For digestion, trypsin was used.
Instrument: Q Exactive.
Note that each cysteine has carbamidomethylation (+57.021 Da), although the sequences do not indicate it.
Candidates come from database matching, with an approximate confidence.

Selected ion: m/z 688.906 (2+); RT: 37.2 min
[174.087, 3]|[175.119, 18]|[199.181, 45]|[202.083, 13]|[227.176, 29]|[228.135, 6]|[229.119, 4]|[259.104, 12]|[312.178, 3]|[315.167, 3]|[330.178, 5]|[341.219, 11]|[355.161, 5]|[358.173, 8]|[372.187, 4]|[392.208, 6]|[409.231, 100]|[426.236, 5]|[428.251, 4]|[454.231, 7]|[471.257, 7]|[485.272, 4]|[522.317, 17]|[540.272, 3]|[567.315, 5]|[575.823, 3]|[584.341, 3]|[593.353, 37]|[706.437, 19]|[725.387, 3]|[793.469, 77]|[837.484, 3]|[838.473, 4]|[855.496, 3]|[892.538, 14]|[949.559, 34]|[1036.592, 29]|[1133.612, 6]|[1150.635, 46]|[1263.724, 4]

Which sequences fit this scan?
1. ILNSGVSIAIPHR, almost certain

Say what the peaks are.
y1 175.119
y2 312.178
y3 409.231
y4 522.317
y5 593.353
y6 706.437
y7 793.469
y8 892.538
y9 949.559
y10 1036.592
y11 1150.635
y11^2+ 575.823
y12 1263.724
b2 227.176
b3 341.219
b4 428.251
b5 485.272
b6 584.341
b9 855.496
y3-NH3 392.208
y11-NH3 1133.612
b6-NH3 567.315
b9-H2O 837.484
b9-NH3 838.473
a2 199.181
NS-CO internal 174.087
NS internal 202.083
LN internal 228.135
NSG internal 259.104
LNS internal 315.167
NSGV internal 358.173
LNSG internal 372.187

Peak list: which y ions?
y1, y2, y3, y4, y5, y6, y7, y8, y9, y10, y11 and y12.

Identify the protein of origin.
Killer protein of pyocin s3 (GPY51_16160, A0A6L9JUP4), residues 477 to 489.